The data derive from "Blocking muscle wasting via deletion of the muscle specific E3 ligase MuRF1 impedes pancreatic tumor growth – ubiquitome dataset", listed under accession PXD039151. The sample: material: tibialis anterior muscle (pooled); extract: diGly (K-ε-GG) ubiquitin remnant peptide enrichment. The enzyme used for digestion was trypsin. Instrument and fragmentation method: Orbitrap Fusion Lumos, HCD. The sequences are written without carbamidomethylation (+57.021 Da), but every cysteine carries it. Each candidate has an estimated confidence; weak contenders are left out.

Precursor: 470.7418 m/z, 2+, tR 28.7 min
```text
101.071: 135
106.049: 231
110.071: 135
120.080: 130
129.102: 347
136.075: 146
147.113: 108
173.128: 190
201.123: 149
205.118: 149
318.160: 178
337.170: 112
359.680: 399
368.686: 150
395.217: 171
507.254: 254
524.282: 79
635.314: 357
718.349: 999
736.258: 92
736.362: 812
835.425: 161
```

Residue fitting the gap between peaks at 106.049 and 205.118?
The interval measures 99.069 and matches valine (V), residue mass 99.068.

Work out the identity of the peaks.
y1 +S at 106.05, y2 +V at 205.12, b5 at 507.25, b6 +Q at 635.31, b6^2 at 318.16, b7 +T at 736.36, b7^2 at 368.69, b8 +V at 835.43, b7-18 at 718.35, b7-18^2 at 359.68, internal-TV-28 at 173.13, internal-TV at 201.12, imm. Q at 101.07, imm. F at 120.08

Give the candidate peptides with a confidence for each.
{"KGSSFQTVS": "very strong, 98%"}

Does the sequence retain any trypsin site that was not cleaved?
The number of missed sites is 1: after K1.

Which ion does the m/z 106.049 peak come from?
Identity of m/z 106.049: y1 - the last residue (S), charge 1+.

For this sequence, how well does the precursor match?
The m/z should be 470.7404 in theory, so the error is +3.1 ppm.

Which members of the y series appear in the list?
y1 and y2.